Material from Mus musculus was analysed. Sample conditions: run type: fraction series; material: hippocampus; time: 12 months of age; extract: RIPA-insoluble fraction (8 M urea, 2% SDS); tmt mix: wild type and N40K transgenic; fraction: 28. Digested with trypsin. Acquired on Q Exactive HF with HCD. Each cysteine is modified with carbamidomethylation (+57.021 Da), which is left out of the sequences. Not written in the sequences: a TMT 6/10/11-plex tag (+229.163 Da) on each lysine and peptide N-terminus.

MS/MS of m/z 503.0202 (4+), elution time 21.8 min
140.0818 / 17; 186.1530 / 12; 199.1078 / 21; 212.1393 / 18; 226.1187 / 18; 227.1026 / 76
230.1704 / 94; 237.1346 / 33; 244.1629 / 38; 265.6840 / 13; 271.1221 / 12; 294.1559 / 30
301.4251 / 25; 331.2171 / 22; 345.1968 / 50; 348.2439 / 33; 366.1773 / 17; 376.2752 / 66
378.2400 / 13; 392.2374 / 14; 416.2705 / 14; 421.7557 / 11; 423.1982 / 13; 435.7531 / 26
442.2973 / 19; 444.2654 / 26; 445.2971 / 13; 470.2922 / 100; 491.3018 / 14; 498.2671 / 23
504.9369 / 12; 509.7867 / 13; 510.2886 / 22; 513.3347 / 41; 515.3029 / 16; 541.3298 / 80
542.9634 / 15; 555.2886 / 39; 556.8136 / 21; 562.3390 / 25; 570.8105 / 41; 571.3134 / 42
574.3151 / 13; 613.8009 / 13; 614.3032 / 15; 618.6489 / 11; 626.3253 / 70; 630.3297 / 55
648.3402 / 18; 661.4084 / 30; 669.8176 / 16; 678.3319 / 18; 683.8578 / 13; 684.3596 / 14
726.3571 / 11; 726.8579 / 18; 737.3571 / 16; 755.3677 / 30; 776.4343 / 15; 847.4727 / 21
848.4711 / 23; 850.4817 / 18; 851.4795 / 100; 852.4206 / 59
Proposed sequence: TRAPQSMRPEAGPREP (prob. 99%)
PTMs: only the fixed ones | Calculated monoisotopic mass: 2008.0475 Da | Cleavages seen: 10 of 15 | Protein: von Willebrand factor A domain-containing protein 1 (Vwa1, Q8R2Z5) | Species: Mus musculus | Neutral mass: 2008.052 Da
Peak labels: y4 at 498.2671, y5 +G at 555.2886, y6 +A at 626.3253, y7 +E at 755.3677, y8 +P at 852.4206, y11(2+) +SMR at 613.8009, y13(2+) +PQ at 726.3571, b1 +T at 331.2171, b2(2+) +R at 244.1629, b5(2+) +APQ at 392.2374, b6(2+) +S at 435.7531, y2-H2O at 227.1026, y7-H2O at 737.3571, b2-NH3 at 470.2922, b3-NH3 at 541.3298, b8-NH3(2+) at 570.8105, b10-NH3(2+) at 683.8578, internal AGP at 226.1187, tag ion at 230.1704, b8-NH3(2+) isotope at 571.3134, y11(2+) isotope at 614.3032, b10-NH3(2+) isotope at 684.3596, y13(2+) isotope at 726.8579